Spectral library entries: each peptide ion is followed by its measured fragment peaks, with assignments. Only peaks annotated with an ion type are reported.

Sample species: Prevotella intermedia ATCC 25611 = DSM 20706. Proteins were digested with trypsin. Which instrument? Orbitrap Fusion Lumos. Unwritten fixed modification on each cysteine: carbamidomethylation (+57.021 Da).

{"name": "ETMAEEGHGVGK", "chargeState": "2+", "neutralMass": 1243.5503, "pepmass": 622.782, "peak_list": [[102.055, 0.14, "a1"], [104.052, 0.61, "M immonium"], [110.071, 0.30, "H immonium"], [129.102, 0.69, "y1-H2O"], [130.086, 0.15, "y1-NH3"], [147.113, 0.51, "y1"], [203.102, 0.24, "a2"], [204.134, 0.49, "y2"], [213.087, 0.90, "b2-H2O"], [231.098, 0.51, "b2"], [233.096, 0.13, "internal-TM"], [344.128, 0.65, "b3-H2O"], [360.225, 0.38, "y4"], [362.139, 0.16, "b3"], [415.165, 0.19, "b4-H2O"], [442.218, 0.24, "y9++"], [497.283, 0.21, "y5"], [554.306, 0.42, "y6"], [683.346, 0.66, "y7"], [794.381, 0.20, "y8-H2O"], [812.391, 0.77, "y8"], [883.427, 1.00, "y9"], [1014.466, 0.60, "y10"]]}
Assignment confidence: 99%

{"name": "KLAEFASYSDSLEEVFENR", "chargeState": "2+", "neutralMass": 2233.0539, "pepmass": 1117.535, "peak_list": [[120.080, 0.18, "F immonium"], [136.075, 0.12, "Y immonium"], [175.118, 0.28, "y1"], [185.128, 0.14, "internal-LA"], [201.087, 0.14, "internal-AE"], [214.191, 0.10, "a2"], [219.113, 0.06, "internal-FA"], [224.175, 0.11, "b2-H2O"], [225.159, 0.07, "b2-NH3"], [242.186, 0.10, "b2"], [249.123, 0.07, "internal-EF-CO"], [272.135, 0.14, "y2-NH3"], [277.118, 0.08, "internal-EF"], [285.228, 0.07, "a3"], [289.162, 0.46, "y2"], [295.212, 0.12, "b3-H2O"], [296.196, 0.06, "b3-NH3"], [313.223, 0.19, "b3"], [314.171, 0.12, "internal-LAE"], [348.155, 0.23, "internal-AEF"], [414.271, 0.10, "a4"], [418.204, 0.15, "y3"], [419.193, 0.12, "internal-AEFA"], [424.255, 0.13, "b4-H2O"], [442.267, 0.14, "b4"], [561.340, 0.18, "a5"], [565.272, 0.33, "y4"], [589.334, 0.15, "b5"], [632.376, 0.14, "a6"], [660.372, 0.17, "b6"], [664.341, 0.36, "y5"], [747.402, 0.11, "b7"], [793.383, 0.31, "y6"], [910.464, 0.11, "b8"], [922.425, 0.24, "y7"], [1035.509, 0.15, "y8"], [1122.541, 1.00, "y9"], [1237.569, 0.26, "y10"], [1324.600, 0.90, "y11"], [1487.660, 0.51, "y12"], [1556.680, 0.09, "y13-H2O"], [1574.694, 0.93, "y13"], [1627.719, 0.07, "y14-H2O"], [1628.718, 0.08, "y14-NH3"], [1645.731, 0.78, "y14"], [1792.799, 0.46, "y15"], [1921.841, 0.21, "y16"], [1992.877, 0.21, "y17"]]}
Assignment confidence: 99%